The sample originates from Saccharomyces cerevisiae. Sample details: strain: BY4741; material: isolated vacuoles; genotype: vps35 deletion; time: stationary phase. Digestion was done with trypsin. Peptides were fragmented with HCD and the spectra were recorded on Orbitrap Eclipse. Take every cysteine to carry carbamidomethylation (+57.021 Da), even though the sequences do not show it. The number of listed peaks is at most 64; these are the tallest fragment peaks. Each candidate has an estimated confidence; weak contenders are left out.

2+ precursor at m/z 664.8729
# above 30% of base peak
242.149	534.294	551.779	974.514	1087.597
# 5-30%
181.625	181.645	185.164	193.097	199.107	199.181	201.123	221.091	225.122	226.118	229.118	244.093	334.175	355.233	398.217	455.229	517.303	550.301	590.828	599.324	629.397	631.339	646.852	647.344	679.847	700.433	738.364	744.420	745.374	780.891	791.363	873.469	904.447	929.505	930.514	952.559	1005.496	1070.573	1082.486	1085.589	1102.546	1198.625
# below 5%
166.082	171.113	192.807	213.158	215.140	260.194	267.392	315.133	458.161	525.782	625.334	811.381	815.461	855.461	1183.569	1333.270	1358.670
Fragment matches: 260.194 is y_2 +IK, 631.339 is y_5 +NEQ, 744.420 is y_6 +L, 873.469 is y_7 +E, 974.514 is y_8 +T, 1087.597 is y_9 +L, 242.149 is b_2 +IQ, 355.233 is b_3 +L, 855.461 is y_7-H2O, 1070.573 is y_9-NH3, 1198.625 is y_10-NH3, 599.324 is y_10-H2O++, 225.122 is b_2-NH3, 215.140 is int LT, 244.093 is int NE
Sequence: IQLTELNEQIK
Certainty: confident
Formula: C58H101N15O20
Matched intensity: 43%
Protein match: DASH complex subunit DAD2 (DAD2, P36162)
Organism: Saccharomyces cerevisiae
Observed mass: 1327.731 Da